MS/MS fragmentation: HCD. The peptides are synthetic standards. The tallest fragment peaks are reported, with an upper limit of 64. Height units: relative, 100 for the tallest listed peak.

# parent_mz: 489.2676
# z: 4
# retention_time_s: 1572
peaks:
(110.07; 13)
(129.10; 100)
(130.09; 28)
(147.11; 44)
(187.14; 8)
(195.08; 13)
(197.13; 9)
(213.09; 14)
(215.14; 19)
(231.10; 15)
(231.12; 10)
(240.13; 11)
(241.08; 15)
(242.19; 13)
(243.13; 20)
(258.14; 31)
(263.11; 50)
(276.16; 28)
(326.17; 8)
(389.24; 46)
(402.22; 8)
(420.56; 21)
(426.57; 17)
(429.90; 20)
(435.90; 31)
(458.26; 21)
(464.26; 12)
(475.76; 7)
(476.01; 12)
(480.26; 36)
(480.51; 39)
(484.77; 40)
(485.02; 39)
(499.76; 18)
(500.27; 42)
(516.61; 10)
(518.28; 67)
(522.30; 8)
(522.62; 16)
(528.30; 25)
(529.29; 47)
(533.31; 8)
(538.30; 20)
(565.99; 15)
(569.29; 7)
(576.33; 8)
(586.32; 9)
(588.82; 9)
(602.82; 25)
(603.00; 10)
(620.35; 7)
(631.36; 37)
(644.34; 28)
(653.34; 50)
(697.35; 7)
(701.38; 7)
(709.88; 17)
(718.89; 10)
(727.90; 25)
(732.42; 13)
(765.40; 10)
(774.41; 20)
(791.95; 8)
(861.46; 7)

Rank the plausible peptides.
EEIKSQLKHETLELEK 99%

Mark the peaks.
{"Imm-H": 110.07, "y1-18": 129.10, "y1-17": 130.09, "y1": 147.11, "TL-28 internal": 187.14, "TL-18 internal": 197.13, "TL internal": 215.14, "a2": 231.10, "b2-18": 241.08, "IK internal": 242.19, "EI internal": 243.13, "y2-18": 258.14, "y2": 276.16, "y3": 389.24, "EIKS internal": 458.26, "precursor-18^4": 484.77, "precursor-17^4": 485.02, "y8^2": 499.76, "b4": 500.27, "y4": 518.28, "y13^3": 528.30, "b9-18^2": 538.30, "y14^3": 565.99, "b5-18": 569.29, "b10-18^2": 602.82, "y10^2": 620.35, "y5": 631.36, "b11-18^2": 653.34, "b6-18": 697.35, "b12-18^2": 709.88, "b12^2": 718.89, "y12^2": 727.90, "y6": 732.42, "b13-18^2": 774.41, "y13^2": 791.95, "y7": 861.46}

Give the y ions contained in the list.
y1, y2, y3, y4, y5, y6, y7, y8, y10, y12, y13 and y14.